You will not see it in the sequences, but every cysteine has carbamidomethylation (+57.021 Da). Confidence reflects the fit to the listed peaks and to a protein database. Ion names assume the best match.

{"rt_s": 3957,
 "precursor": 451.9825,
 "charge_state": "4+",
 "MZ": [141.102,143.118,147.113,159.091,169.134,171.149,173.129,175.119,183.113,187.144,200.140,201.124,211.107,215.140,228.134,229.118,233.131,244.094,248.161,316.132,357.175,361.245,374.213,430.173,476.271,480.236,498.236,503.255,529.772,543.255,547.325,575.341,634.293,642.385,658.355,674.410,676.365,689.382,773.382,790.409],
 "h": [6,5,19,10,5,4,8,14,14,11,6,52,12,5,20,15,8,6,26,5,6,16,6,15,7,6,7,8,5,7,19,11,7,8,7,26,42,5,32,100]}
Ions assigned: y1 at 175.119, y3 at 374.213, b9(2+) at 480.236, y4 at 503.255, b10(2+) at 529.772, y5 at 634.293
Shortlist:
#1 GPDGRPLHEVIMEQAR, probability 90%
Mods: none
Formula: C76H125N25O24S
Theoretical neutral mass: 1803.9050 Da
Intensity explained: 8%
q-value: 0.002
Source protein: Complex I intermediate-associated protein 30, mitochondrial (Ndufaf1, A6HPG9)
Location: 108-123
Protein's organism: Rattus norvegicus
Measured neutral mass: 1803.901 Da
Residues whose order the peaks leave open: G1-E9, Q14-A15
Probable second peptide in the scan: INEWLTK (2+), giving y1 at 147.113, b2 at 228.134, y2 at 248.161, b3 at 357.175, y3 at 361.245, b4 at 543.255, y4 at 547.325, y5 at 676.365, y6 at 790.409

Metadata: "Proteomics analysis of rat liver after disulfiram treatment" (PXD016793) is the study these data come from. Derived from Rattus norvegicus. Recorded for this sample: strain: Sprague-Dawley; material: liver; treatment: disulfiram; dose: 100 mg/kg body weight; medium: standard diet; time: 12 weeks. Proteins were proteolysed with trypsin. The mass spectrometer used was Q Exactive, with HCD as the fragmentation method.